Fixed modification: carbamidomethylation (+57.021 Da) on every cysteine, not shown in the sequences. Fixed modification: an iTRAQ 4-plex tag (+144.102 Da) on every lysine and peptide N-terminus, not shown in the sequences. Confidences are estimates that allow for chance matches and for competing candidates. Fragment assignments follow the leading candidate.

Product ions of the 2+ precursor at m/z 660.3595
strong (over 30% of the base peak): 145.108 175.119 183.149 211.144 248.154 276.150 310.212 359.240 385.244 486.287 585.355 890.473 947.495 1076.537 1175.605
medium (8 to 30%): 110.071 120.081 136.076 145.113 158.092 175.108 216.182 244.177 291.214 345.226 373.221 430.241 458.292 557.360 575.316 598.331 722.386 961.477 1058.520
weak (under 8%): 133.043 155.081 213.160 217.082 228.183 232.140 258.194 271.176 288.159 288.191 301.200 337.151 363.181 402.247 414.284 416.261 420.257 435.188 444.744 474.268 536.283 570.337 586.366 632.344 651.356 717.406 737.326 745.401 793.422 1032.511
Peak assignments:
- 175.119: y1 +R
- 359.240: y3 +AI
- 474.268: y4 +D
- 575.316: y5 +T
- 288.159: y5^2
- 722.386: y6 +F
- 793.422: y7 +A
- 890.473: y8 +P
- 947.495: y9 +G
- 1076.537: y10 +E
- 244.177: b1 +V
- 373.221: b2 +E
- 430.241: b3 +G
- 598.331: b5 +PA
- 745.401: b6 +F
- 961.477: b8 +TD
- 1032.511: b9 +A
- 158.092: y1-17
- 271.176: y2-17
- 1058.520: y10-18
- 216.182: a1
- 345.226: a2
- 402.247: a3
- 570.337: a5
- 717.406: a6
- 651.356: parent-18^2
- 435.188: AFTD internal
- 120.081: imm. F
- 145.108: intact tag
Peptide call: VEGPAFTDAIR, 0.99
Modified residues: only the fixed ones
Chemical formula: C56[13C]3H94N15[15N]O18
Precursor error: +3.1 ppm
Bond coverage: 10 of 10
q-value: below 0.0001
Source protein: Protein Niban 2 (Niban2, Q8R1F1)
Residues: 204-214

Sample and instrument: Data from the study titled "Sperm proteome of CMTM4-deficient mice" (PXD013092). Sampled organism(s): Mus musculus. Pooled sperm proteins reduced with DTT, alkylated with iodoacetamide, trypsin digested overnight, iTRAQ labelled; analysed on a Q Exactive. The sample: material: sperm; itraq mix: Cmtm4 knockout and wild type. The digesting enzyme was trypsin. MS instrument: Q Exactive.